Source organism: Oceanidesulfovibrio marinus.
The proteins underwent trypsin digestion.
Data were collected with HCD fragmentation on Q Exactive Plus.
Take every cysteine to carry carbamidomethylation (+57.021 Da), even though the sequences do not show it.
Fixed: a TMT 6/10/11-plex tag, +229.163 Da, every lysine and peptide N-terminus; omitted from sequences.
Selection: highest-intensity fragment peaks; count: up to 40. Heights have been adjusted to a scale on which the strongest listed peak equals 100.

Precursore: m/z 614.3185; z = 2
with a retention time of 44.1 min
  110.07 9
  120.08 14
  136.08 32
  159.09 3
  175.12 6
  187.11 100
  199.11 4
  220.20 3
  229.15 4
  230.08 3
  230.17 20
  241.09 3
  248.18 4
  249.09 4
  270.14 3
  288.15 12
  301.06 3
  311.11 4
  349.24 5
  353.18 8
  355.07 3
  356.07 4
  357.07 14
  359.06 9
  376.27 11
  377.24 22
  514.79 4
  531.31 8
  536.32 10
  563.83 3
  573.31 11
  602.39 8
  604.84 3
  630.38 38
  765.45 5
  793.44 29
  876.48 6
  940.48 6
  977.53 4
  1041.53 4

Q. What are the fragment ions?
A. {"imm F": 120.08, "imm Y": 136.08, "y2": 187.11, "internal-TP": 199.11, "tag ion": 230.17, "internal-M[Oxidation]T": 249.09, "y3-H2O": 270.14, "y3": 288.15, "internal-YM[Oxidation]": 311.11, "a1": 349.24, "b1": 377.24, "b3": 531.31, "a4": 602.39, "b4": 630.38, "a5": 765.45, "b5": 793.44, "b6-CH4SO": 876.48, "b6": 940.48, "b7-CH4SO": 977.53, "b7": 1041.53}

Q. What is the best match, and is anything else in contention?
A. FPGVYM[Oxidation]TPA
Est. probability: 99%

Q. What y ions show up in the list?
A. y2 and y3.

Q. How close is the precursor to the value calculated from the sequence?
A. The calculated value is m/z 614.3177, and the resulting error is +1.3 ppm.

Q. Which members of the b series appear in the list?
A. b1, b3, b4, b5, b6 and b7.

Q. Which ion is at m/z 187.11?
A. Ion: y2. m/z: 187.11. Corresponds to the last 2 residues (PA), charge 1+.